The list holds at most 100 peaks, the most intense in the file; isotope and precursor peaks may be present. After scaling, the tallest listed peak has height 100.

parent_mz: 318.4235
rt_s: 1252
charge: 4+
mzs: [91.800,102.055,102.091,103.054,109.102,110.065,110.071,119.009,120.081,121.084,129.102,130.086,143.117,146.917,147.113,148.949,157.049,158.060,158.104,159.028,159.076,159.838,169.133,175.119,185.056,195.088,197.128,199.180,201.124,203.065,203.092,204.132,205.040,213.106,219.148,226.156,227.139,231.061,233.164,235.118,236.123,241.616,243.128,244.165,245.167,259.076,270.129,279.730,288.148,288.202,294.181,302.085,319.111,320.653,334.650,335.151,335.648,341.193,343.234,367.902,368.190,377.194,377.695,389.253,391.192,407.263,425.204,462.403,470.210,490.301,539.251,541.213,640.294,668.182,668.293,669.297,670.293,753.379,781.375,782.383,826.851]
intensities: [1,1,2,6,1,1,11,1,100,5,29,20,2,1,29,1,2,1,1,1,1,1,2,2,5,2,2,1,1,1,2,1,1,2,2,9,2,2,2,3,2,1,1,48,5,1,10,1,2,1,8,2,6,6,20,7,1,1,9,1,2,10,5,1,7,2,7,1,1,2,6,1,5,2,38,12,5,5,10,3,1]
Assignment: RMHGGEIFVPK (confidence 0.99)
Modified residues: none
Monoisotopic mass: 1269.6652 Da
Precursor mass error: -0.2 ppm
Bond coverage: 9 of 10
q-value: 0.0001
Measured neutral mass: 1269.665 Da
Fragment assignments: 120.081 is immonium F | 244.165 is y2 | 668.293 is b6 | 147.113 is y1 | 129.102 is y1-H2O | 130.086 is y1-NH3 | 334.650 is b6++ | 669.297 is b6 isotope | 110.071 is immonium H | 270.129 is b5++ | 781.375 is b7 | 226.156 is y2-H2O | 343.234 is y3 | 391.192 is b7++ | 335.151 is b6++ isotope | 425.204 is b3 | 539.251 is b5 | 753.379 is a7 | 121.084 is immonium F isotope | 245.167 is y2 isotope | 640.294 is a6 | 782.383 is b7 isotope | 213.106 is b3++ | 195.088 is HG internal | 169.133 is VP-CO internal | 197.128 is VP internal | 227.139 is y2-NH3 | 288.148 is b2 | 490.301 is y4 | 241.616 is b4++ | 102.055 is immonium E

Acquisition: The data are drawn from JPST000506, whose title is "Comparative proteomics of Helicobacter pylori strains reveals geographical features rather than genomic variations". Sample conditions: organism: Helicobacter pylori. Digestion: trypsin.